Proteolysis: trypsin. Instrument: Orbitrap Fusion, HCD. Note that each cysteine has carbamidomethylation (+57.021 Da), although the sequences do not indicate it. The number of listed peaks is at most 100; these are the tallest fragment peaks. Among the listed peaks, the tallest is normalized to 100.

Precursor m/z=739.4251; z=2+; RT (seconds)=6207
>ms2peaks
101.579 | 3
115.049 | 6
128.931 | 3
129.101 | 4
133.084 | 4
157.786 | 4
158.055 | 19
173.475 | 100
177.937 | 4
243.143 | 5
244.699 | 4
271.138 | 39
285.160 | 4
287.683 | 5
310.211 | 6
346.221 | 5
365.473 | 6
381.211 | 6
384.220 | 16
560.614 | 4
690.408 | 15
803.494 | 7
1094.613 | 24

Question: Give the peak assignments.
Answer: 129.10 y1-H2O | 158.06 b1 | 243.14 a2 | 271.14 b2 | 310.21 internal-LPV | 381.21 y3 | 384.22 b3 | 690.41 y6 | 803.49 y7 | 1094.61 y9

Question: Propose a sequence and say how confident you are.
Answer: [+43.0058]-NLIYQLPVIFSK
Confidence: 0.90